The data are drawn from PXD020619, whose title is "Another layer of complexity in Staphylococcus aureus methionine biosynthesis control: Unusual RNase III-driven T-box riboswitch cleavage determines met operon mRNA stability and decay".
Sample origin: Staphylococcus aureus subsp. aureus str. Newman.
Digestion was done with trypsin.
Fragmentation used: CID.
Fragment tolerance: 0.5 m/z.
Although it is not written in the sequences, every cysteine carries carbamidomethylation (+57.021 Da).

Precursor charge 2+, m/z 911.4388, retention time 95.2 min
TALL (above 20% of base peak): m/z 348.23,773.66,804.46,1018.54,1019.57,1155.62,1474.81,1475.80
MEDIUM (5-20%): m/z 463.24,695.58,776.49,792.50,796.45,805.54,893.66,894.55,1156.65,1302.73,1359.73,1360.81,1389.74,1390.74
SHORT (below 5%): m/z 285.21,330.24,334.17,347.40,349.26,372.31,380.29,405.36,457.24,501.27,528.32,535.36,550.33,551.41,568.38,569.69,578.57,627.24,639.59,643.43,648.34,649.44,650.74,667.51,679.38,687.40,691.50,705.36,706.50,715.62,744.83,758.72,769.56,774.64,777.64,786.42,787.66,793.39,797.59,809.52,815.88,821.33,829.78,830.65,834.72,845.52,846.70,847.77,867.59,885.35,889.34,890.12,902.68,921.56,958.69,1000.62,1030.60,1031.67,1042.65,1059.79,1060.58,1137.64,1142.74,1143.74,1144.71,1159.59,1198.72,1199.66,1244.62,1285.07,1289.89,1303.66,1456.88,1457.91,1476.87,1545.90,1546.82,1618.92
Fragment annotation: 1018.54 y(8), 1474.81 b(13), 804.46 b(7), 1019.57 y(8) isotope, 1475.80 b(13) isotope, 348.23 y(2), 1155.62 y(9), 773.66 y(13)++, 1389.74 y(11), 805.54 b(7) isotope, 1156.65 y(9) isotope, 776.49 a(7), 1390.74 y(11) isotope, 1302.73 y(10), 695.58 y(11)++, 1359.73 b(12), 792.50 y(6), 463.24 y(3), 1360.81 b(12) isotope, 744.83 y(12)++, 902.68 precursor-H2O++, 1030.60 b(9), 786.42 b(7)-H2O, 1303.66 y(10) isotope, 921.56 y(7), 1137.64 y(9)-H2O, 1143.74 b(10), 1545.90 y(13), 679.38 y(5), 1144.71 b(10) isotope, 578.57 y(9)++, 649.44 b(6)-H2O, 1546.82 y(13) isotope, 1456.88 b(13)-H2O, 1457.91 b(13)-H2O isotope, 1031.67 b(9) isotope, 793.39 y(6) isotope
Interpretation: YLGVSFHPELTDDYR(+10)
Assignment confidence: confident
Modifications: a heavy SILAC label on R15
Elemental formula: C77[13C]6H118N16[15N]4O26
Calculated monoisotopic mass: 1820.8609 Da
Precursor error: +1.2 ppm
Intensity explained: 78%
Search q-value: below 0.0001
Protein's organism: Staphylococcus aureus
Neutral mass: 1820.863 Da